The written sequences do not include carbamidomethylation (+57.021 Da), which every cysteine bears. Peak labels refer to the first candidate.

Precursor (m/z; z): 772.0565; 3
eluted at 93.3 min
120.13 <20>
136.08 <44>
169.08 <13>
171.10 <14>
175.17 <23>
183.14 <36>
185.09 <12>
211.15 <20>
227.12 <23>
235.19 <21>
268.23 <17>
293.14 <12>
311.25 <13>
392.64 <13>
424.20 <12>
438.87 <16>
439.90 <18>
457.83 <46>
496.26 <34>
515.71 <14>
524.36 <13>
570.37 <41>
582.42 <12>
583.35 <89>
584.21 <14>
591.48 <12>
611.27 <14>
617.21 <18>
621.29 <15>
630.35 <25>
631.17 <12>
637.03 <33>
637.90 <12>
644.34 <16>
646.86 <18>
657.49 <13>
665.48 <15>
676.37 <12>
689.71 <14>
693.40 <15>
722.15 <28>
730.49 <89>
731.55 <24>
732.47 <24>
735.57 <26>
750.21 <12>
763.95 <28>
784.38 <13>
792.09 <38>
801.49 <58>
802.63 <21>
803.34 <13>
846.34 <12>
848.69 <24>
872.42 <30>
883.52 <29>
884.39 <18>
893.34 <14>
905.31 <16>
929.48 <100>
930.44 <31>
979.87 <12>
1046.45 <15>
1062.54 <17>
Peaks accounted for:
  175.17 y1
  496.26 y4
  583.35 y5
  730.49 y6
  801.49 y7
  872.42 y8
  929.48 y9
  570.37 y11++
  611.27 y16+++
  171.10 b2
  621.29 b6
  311.25 b6++
  883.52 b8
  637.03 b11++
  693.40 b12++
  722.15 b13++
  784.38 b7 or y7-NH3
  120.13 immonium F
  136.08 immonium Y
  584.21 y5 M+1
  731.55 y6 M+1
  802.63 y7 M+1
  884.39 b8 M+1
  930.44 y9 M+1
Proposed sequence: LGAEIHYVYEPLGAAFSYASR - 99%
Molecular formula: C108H156N26O31; Precursor mass error: +2.0 ppm; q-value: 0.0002

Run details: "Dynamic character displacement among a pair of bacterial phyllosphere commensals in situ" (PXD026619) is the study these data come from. Organisms in this study: Rhizobium sp. Leaf68 and Sphingomonas sp. Leaf257. Digest: trypsin. Fragmentation was carried out by HCD, with Orbitrap Fusion as the instrument. Low-resolution MS/MS; allow 0.5 m/z on fragment masses.